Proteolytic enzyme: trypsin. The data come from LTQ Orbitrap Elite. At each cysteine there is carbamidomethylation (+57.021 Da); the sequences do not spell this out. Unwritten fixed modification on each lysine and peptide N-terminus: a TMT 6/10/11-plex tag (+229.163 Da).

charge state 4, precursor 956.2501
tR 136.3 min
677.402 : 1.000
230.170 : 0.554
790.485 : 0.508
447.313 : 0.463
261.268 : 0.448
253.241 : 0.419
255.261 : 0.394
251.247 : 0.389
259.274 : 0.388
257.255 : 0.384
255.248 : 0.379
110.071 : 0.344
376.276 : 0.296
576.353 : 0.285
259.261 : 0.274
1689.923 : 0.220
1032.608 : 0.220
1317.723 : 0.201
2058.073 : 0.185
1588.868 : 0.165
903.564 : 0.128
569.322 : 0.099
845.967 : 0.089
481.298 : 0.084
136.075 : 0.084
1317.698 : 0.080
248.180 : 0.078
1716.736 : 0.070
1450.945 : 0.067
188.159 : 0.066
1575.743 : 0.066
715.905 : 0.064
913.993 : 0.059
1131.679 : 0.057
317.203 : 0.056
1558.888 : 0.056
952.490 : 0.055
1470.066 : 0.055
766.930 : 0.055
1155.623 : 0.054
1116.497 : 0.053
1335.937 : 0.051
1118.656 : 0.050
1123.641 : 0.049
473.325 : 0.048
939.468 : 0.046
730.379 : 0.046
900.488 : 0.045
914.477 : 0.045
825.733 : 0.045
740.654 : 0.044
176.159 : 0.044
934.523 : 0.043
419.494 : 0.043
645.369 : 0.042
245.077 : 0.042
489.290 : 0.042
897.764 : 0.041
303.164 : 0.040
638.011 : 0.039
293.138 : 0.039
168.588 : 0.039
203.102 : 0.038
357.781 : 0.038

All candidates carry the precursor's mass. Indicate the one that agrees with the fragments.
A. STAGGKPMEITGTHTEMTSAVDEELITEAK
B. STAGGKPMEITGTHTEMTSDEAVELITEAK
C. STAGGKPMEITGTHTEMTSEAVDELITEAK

Result: B, STAGGKPMEITGTHTEMTSDEAVELITEAK.

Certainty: 0.99
Fragment assignments:
110.071 Imm-H
230.170 intact tag
245.077 int DE
317.203 b1
376.276 y1
447.313 y2
489.290 b3
576.353 y3
677.402 y4
715.905 b10^2+
790.485 y5
897.764 b22^3+
903.564 y6
913.993 b14^2+
939.468 y15-17^2+
1032.608 y7
1131.679 y8
1317.723 b9
1588.868 b12
1689.923 b13